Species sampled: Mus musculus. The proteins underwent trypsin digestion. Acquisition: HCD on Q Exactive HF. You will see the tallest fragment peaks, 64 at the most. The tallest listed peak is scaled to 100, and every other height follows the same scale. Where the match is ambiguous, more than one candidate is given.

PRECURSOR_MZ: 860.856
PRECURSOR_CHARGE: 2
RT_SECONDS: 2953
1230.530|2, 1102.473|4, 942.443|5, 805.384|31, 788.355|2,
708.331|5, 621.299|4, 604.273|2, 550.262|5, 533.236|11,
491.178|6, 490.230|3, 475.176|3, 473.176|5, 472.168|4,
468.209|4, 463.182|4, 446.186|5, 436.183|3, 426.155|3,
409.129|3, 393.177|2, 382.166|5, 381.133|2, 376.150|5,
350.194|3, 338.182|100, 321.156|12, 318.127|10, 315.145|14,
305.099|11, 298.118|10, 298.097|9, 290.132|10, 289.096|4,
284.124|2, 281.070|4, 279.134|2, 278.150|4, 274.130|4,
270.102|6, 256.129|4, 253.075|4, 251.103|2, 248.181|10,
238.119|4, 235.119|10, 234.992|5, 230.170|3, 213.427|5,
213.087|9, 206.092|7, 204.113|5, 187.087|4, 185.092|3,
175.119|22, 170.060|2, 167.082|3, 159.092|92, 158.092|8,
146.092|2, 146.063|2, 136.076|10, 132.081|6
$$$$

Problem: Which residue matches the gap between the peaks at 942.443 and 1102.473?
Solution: The peaks are 160.030 apart, matching cysteine (C) with carbamidomethylation with residue mass 160.031.

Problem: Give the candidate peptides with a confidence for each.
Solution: [Acetyl]-MMWQC[Carbamidomethyl]HPSAPDYR
P(correct): 99%

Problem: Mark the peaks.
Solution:
338.18 y2
159.09 imm. W
805.38 y7
175.12 y1
315.15 int(WQ)
321.16 y2-NH3
305.10 b2
533.24 y4-NH3
235.12 int(HP)
318.13 int(MW)
290.13 int(MW-CO)
136.08 imm. Y
213.09 int(PD)
298.10 int(C[Carbamidomethyl]H)
158.09 y1-NH3
491.18 b3
270.10 int(C[Carbamidomethyl]H-CO)
446.19 int(MWQ)
942.44 y8
550.26 y4
376.15 int(PDY)
708.33 y6
238.12 int(PSA-H2O)
256.13 int(PSA)
1102.47 y9
289.10 int(QC[Carbamidomethyl])
468.21 int(PSAPD)
621.30 y5
463.18 a3
167.08 int(PS-H2O)
475.18 int(WQC[Carbamidomethyl])
436.18 y3-NH3
426.16 int(QC[Carbamidomethyl]H)
185.09 int(PS)
788.36 y7-NH3
1230.53 y10
284.12 int(APD)
146.06 a1
604.27 y5-NH3

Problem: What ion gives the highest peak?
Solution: Assignment for m/z 338.182: y2, i.e. the last 2 residues (YR), charge 1+.

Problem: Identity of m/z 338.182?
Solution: Peak at m/z 338.182, assigned y2: the last 2 residues (YR), charge 1+.